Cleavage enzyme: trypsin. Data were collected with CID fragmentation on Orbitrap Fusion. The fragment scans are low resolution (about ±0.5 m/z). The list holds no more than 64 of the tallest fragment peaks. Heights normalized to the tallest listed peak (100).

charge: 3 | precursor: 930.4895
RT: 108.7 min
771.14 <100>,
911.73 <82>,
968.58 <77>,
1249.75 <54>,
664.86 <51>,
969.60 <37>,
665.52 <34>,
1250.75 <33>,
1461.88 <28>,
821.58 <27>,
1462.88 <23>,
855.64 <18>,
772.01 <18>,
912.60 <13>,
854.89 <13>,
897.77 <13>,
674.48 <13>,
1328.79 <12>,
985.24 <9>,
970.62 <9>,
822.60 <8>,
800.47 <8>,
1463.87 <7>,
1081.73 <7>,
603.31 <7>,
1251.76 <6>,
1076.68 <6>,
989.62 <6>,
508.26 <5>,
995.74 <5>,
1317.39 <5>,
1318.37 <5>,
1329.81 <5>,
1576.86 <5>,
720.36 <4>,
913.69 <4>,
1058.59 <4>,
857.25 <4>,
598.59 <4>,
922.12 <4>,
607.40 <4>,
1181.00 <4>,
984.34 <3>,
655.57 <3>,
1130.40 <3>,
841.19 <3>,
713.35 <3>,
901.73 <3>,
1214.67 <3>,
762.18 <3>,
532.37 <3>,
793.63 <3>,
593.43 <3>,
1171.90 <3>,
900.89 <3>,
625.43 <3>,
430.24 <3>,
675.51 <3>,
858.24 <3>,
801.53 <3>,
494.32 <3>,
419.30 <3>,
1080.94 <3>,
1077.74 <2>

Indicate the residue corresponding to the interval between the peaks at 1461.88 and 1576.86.
The difference is 114.98, which corresponds to aspartate (D), residue mass 115.03.

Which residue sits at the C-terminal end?
Arginine (R)

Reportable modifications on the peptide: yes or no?
Yes. Present: a TMTpro tag on the N-terminus.

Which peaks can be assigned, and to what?
430.24 → y4
800.47 → y8
968.58 → y10
1081.73 → y11
1249.75 → y13
625.43 → y13++
1461.88 → y15
1576.86 → y16
985.24 → y20++
419.30 → b1
532.37 → b2
603.31 → b3
674.48 → b4
821.58 → b5
989.62 → b7
1076.68 → b8
607.40 → b9++
1328.79 → b10
664.86 → b10++
771.14 → b12++
854.89 → b14++
911.73 → b15++
995.74 → b17++
1130.40 → b20++
675.51 → b4 iso1
801.53 → y8 iso1
822.60 → b5 iso1
969.60 → y10 iso1
1077.74 → b8 iso1
1250.75 → y13 iso1
1329.81 → b10 iso1
1462.88 → y15 iso1

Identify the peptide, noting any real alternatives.
[+304.2071]-NLAAFPASHDPDPAIPAPTATPSAR
Probability: 0.99
Other candidates: nothing close

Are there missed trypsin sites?
Missed sites: 0.

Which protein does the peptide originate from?
Misshapen-like kinase 1 (MINK1, Q8N4C8), residues 609 to 633.

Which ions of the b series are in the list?
b1, b2, b3, b4, b5, b7, b8, b9, b10, b12, b14, b15, b17 and b20.